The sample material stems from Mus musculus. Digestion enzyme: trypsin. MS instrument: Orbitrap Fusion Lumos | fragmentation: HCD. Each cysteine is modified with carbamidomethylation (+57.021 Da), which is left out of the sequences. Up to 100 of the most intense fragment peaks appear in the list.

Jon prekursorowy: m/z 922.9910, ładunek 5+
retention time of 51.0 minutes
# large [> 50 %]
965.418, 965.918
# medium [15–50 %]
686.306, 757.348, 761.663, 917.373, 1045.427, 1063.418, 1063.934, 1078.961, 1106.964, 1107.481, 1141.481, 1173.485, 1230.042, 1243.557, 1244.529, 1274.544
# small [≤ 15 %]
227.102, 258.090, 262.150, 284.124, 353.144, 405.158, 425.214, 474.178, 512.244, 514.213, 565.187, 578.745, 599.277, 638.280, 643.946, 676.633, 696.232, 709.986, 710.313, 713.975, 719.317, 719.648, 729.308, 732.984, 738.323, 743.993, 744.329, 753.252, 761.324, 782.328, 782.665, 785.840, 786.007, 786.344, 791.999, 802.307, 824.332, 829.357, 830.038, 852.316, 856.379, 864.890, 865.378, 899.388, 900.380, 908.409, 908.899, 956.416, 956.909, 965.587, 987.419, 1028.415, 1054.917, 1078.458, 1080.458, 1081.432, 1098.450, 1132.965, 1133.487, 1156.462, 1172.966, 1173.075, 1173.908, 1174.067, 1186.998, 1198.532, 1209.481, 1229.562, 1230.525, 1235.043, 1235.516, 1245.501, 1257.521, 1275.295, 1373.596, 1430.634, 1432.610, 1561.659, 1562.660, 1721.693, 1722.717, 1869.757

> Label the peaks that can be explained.
262.150 = y2 +SR, 425.214 = y3 +Y, 512.244 = y4 +S, 599.277 = y5 +S, 686.306 = y6 +S, 757.348 = y7 +A, 917.373 = y8 +C, 1045.427 = y9 +Q, 1274.544 = y11 +TQ, 1373.596 = y12 +V, 1430.634 = y13 +G, 1561.659 = y14 +M, 1721.693 = y15 +C, 1063.418 = y18(2+) +PCF, 802.307 = b6, 1173.485 = b9 +PHH, 729.308 = b11(2+) +FH, 785.840 = b12(2+) +L, 829.357 = b13(2+) +S, 864.890 = b14(2+) +A, 908.409 = b15(2+) +S, 965.418 = b16(2+) +N, 643.946 = b16(3+), 1078.458 = b18(2+) +PE, 719.317 = b18(3+), 1106.964 = b19(2+) +G, 738.323 = b19(3+), 1186.998 = b20(2+) +C, 1243.557 = b21(2+) +L, 1028.415 = y9-NH3, 514.213 = y9-H2O(2+), 578.745 = y10-NH3(2+), 1257.521 = y11-NH3, 1054.917 = y18-NH3(2+), 1156.462 = b9-NH3, 856.379 = b14-NH3(2+), 899.388 = b15-H2O(2+), 956.416 = b16-H2O(2+), 956.909 = b16-NH3(2+), 1098.450 = b19-NH3(2+), 1235.043 = b21-NH3(2+), 227.102 = internal PE, 258.090 = internal PC, 284.124 = internal PEG, 405.158 = internal PCF, 565.187 = internal PCFC, 696.232 = internal PCFCM, 753.252 = internal PCFCMG, 719.648 = b18(3+) iso1, 786.344 = b12(2+) iso1, 965.918 = b16(2+) iso1, 1078.961 = b18(2+) iso1, 1562.660 = y14 iso1

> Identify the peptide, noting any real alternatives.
{"TCSHCRPHHFHLSASNPEGCLPCFCMGVTQQCASSSYSR": 0.99}

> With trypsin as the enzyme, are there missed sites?
Zero.

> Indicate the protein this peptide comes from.
Basement membrane-specific heparan sulfate proteoglycan core protein (Hspg2, E9PZ16), residues 1303 to 1341.

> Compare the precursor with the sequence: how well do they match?
From the calculated m/z, 922.9887, an error of +2.5 ppm follows.

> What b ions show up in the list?
b6, b9, b11, b12, b13, b14, b15, b16, b18, b19, b20 and b21.